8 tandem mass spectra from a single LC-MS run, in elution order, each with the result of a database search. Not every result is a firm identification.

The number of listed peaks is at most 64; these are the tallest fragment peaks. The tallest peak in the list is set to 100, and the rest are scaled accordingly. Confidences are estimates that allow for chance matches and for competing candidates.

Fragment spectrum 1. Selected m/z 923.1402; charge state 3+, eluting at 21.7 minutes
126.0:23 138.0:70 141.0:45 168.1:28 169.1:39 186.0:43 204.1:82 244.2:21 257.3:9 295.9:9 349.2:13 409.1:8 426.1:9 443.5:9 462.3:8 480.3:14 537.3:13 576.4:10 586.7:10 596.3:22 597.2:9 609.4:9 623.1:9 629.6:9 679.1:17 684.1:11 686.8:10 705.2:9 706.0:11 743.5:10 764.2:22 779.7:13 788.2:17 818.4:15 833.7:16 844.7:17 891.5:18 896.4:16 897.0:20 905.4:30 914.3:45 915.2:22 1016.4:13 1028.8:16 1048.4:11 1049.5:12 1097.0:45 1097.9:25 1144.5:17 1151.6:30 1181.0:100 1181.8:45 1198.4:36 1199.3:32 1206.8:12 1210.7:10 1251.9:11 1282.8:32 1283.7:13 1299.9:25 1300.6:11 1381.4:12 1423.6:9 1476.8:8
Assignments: -
Potential peptides: not identified

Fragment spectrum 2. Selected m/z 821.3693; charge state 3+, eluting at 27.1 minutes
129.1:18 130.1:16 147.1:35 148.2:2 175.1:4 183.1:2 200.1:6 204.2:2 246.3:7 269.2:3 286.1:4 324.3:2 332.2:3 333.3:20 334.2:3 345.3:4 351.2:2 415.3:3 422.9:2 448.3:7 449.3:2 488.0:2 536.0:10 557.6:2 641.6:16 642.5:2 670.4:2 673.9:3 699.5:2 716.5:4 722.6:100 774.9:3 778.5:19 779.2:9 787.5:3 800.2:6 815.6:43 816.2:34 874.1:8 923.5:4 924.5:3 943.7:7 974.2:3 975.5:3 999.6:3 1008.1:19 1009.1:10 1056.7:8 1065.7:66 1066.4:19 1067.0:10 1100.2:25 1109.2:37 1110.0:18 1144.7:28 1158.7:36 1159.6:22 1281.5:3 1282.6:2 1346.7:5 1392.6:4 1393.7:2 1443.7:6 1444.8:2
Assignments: -
Potential peptides: no confident match

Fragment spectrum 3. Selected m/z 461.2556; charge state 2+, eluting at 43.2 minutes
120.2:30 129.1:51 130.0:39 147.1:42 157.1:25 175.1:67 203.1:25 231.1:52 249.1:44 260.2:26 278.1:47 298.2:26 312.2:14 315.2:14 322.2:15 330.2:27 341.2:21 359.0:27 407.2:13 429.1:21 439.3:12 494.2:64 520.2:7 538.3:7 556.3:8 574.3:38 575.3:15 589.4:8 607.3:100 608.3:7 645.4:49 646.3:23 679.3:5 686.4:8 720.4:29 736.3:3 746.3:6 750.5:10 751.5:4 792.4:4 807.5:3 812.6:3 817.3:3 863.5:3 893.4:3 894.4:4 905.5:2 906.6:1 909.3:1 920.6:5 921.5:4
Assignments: 129.1 (y1-H2O), 147.1 (y1), 260.2 (y2), 298.2 (b3-NH3), 315.2 (b3), 407.2 (y3), 494.2 (y4), 589.4 (y5-H2O), 607.3 (y5), 608.3 (y5 iso1), 720.4 (y6), 807.5 (y7)
Potential peptides:
1. NSLISM(ox)LK (highly likely, 95%)
Elemental formula: C39H72N10O13S | Matched intensity: 36% | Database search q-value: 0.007 | Taxon: Homo sapiens

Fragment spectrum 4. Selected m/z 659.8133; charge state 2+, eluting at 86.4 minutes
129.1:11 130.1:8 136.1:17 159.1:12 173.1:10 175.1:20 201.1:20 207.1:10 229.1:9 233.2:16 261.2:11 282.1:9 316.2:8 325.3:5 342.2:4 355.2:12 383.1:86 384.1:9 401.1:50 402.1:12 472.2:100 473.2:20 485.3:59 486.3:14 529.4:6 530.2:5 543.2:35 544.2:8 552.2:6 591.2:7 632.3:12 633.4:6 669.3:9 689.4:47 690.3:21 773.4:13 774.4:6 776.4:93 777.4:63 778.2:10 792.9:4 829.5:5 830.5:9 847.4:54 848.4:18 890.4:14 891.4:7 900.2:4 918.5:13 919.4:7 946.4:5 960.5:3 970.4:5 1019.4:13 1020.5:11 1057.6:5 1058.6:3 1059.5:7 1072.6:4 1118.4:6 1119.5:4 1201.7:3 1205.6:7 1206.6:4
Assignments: -
Potential peptides: unassigned

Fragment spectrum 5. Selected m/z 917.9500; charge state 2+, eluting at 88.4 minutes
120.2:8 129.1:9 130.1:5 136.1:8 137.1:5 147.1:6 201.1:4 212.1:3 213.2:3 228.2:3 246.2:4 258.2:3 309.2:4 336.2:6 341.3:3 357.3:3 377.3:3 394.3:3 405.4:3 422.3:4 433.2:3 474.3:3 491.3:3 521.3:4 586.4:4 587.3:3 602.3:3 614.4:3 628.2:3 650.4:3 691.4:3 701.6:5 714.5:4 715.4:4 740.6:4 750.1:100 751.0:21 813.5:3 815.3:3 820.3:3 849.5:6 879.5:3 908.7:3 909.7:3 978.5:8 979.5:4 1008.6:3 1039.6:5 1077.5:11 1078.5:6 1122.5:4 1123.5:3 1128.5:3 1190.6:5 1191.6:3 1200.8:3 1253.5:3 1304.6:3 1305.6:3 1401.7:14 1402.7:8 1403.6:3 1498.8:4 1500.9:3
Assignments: 120.2 (immonium F), 129.1 (y1-H2O), 147.1 (y1), 228.2 (y2-H2O), 246.2 (y2), 336.2 (b3), 377.3 (y3), 433.2 (b4), 474.3 (y4-NH3), 491.3 (y4), 602.3 (y5-H2O), 691.4 (y6), 750.1 (y14²⁺), 849.5 (y8), 978.5 (y9), 979.5 (y9 iso1), 1077.5 (y10), 1078.5 (y10 iso1), 1190.6 (y11), 1191.6 (y11 iso1), 1304.6 (y12), 1401.7 (y13), 1402.7 (y13 iso1), 1498.8 (y14)
Potential peptides:
1. MGFPPNIVESAAENMVK isolated at M+1 (highly likely, 90%)
Elemental formula: C80H128N20O25S2 | Matched intensity: 59%

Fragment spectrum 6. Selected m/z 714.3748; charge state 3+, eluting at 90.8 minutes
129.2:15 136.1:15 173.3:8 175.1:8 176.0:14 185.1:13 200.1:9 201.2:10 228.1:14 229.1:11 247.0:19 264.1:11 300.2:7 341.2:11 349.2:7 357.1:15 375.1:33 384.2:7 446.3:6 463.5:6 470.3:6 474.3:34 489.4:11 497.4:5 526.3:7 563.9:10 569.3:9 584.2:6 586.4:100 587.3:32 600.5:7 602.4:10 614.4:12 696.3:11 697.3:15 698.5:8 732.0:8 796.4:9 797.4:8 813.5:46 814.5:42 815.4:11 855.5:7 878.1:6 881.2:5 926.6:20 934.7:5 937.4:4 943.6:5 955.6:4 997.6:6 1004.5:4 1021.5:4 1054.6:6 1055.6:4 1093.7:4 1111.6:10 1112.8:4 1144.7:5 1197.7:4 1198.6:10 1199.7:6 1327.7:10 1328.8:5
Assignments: 129.2 (y1-H2O), 357.1 (b7²⁺), 470.3 (b5), 526.3 (b11-H2O²⁺), 614.4 (y5), 796.4 (b8-NH3 or y7-H2O), 813.5 (b8), 926.6 (y8-NH3 or y17-H2O²⁺), 943.6 (y8), 1054.6 (y9-H2O), 1198.6 (b12), 1199.7 (b12 iso1), 1327.7 (b13)
Potential peptides:
1. AAEVVKNTNAAEESLPEIQK (more likely than not, 75%)
2. another sequence or form (less likely, 25%)

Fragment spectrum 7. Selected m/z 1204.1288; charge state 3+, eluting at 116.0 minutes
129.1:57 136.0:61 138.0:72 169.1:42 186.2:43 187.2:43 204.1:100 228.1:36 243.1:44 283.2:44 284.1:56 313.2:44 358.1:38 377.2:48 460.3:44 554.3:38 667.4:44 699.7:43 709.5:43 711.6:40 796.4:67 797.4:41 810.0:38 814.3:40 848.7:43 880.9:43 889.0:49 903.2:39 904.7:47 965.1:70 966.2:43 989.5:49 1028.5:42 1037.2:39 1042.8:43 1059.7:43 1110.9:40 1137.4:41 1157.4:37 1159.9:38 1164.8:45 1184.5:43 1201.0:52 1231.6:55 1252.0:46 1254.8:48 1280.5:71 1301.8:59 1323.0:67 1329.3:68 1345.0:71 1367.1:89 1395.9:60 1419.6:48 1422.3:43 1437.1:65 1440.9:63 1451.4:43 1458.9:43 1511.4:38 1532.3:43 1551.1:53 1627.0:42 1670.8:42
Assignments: -
Potential peptides: none found

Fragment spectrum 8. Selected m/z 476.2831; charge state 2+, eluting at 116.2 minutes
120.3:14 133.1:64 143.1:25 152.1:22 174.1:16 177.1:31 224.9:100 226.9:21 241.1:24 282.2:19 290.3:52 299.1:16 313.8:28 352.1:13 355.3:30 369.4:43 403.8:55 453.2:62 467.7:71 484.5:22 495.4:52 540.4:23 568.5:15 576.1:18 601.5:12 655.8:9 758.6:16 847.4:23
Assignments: -
Potential peptides: unknown

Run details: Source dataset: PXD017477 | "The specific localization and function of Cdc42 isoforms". Taxon: Homo sapiens. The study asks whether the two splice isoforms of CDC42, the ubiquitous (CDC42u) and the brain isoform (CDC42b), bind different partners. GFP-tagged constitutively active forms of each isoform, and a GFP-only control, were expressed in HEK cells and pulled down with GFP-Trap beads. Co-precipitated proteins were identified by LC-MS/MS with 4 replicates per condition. Sample conditions: strain: HEK; material: cell lysate; extract: GFP-Trap immunoprecipitation, on-bead trypsin/LysC digest; time: 2 days after transfection. The sample was digested using trypsin. Acquisition: HCD on Orbitrap Fusion. The fragment scans are low resolution (about ±0.5 m/z).